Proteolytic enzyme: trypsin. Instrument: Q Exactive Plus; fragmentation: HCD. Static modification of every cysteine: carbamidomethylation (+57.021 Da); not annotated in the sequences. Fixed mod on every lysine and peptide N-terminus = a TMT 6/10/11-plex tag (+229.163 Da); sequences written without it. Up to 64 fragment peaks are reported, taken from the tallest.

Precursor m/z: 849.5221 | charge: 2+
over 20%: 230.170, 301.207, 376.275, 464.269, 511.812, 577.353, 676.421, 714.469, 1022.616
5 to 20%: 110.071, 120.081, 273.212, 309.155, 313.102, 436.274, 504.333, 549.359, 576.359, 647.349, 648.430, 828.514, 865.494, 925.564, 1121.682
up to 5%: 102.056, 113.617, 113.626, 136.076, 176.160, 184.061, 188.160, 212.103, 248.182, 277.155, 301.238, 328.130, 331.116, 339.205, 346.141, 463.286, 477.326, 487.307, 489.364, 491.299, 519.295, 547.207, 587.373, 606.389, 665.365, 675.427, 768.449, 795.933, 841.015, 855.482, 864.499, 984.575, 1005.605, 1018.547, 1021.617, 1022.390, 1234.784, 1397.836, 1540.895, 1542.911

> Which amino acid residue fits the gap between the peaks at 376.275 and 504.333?
A gap of 128.058 fits glutamine (Q), residue mass 128.059.

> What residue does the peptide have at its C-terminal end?
Lysine, written K.

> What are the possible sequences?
{"AYIVPPNPLQK": 0.99}

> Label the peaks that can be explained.
376.275 [y1]; 504.333 [y2]; 714.469 [y4]; 828.514 [y5]; 925.564 [y6]; 463.286 [y6²⁺]; 1022.616 [y7]; 511.812 [y7²⁺]; 1121.682 [y8]; 1397.836 [y10]; 301.207 [b1]; 464.269 [b2]; 577.353 [b3]; 676.421 [b4]; 984.575 [b7]; 487.307 [y2-NH3]; 273.212 [a1]; 436.274 [a2]; 549.359 [a3]; 648.430 [a4]; 212.103 [internal PN]; 277.155 [internal YI]; 309.155 [internal PPN]; 339.205 [internal PLQ]; 519.295 [internal PPNPL]; 647.349 [internal PPNPLQ]; 136.076 [Imm-Y]; 230.170 [whole tag]